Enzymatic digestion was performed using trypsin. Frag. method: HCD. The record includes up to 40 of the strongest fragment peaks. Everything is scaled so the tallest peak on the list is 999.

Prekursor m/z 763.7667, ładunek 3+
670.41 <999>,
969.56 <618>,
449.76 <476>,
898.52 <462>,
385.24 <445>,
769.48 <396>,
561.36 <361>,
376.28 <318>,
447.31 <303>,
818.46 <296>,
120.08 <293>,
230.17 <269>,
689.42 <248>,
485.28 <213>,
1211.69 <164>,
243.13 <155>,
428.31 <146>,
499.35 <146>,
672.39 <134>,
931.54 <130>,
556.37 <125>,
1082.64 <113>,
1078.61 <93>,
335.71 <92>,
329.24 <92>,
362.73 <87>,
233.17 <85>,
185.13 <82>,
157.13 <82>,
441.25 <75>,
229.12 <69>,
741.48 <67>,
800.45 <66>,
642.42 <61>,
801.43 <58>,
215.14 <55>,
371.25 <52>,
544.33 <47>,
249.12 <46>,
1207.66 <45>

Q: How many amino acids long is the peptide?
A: The peptide is 17 residues long.

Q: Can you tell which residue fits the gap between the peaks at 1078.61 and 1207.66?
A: The residue mass of glutamate (E) is 129.04, which matches the gap of 129.05.

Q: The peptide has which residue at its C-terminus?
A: Lysine, K.

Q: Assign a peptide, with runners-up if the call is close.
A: [+229.1629]-VVAGNVEALEFLEQNAK[+229.1629] (firm, 99%)

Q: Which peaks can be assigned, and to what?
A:
- Imm-F, 120.08
- internal AL-CO, 157.13
- internal AL, 185.13
- internal LE-CO, 215.14
- internal VE, 229.12
- cleaved tag, 230.17
- internal LE, 243.13
- b1, 329.24
- y1, 376.28
- b2, 428.31
- y2, 447.31
- b3, 499.35
- y3-NH3, 544.33
- b4, 556.37
- y3, 561.36
- a5, 642.42
- b5, 670.41
- y4-NH3, 672.39
- y4, 689.42
- a6, 741.48
- b6, 769.48
- y5-H2O, 800.45
- y5-NH3, 801.43
- y5, 818.46
- b7, 898.52
- y6, 931.54
- b8, 969.56
- y7, 1078.61
- b9, 1082.64
- y8, 1207.66
- b10, 1211.69